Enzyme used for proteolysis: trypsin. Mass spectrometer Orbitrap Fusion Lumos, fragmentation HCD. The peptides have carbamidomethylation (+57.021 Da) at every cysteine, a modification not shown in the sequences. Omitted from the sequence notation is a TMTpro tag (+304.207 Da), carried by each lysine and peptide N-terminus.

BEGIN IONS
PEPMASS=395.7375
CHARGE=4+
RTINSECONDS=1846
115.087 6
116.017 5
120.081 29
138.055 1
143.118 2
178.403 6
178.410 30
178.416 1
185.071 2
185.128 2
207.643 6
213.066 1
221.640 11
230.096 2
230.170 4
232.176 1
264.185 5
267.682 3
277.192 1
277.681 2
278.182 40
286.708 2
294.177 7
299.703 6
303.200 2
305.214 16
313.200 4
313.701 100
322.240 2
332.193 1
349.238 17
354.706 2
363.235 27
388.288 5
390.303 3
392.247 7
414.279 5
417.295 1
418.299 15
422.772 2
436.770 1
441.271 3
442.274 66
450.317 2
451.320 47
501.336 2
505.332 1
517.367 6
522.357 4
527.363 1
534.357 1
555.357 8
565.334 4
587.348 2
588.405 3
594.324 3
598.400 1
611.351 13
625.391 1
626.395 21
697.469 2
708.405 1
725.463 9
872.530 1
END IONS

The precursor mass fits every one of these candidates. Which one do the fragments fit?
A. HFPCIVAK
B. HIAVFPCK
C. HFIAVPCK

HIAVFPCK, option B.

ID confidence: 99%
Matched peaks: immonium F = 120.081 | int(IA) = 185.128 | b1++ = 221.640 | b2++ = 278.182 | cleaved tag = 305.214 | b3++ = 313.701 | y3++ = 354.706 | b4++ = 363.235 | a1 = 414.279 | b5++ = 436.770 | b1 = 442.274 | y1 = 451.320 | a2 = 527.363 | b2 = 555.357 | y2-NH3 = 594.324 | a3 = 598.400 | y2 = 611.351 | b3 = 626.395 | a4 = 697.469 | y3 = 708.405 | b4 = 725.463 | b5 = 872.530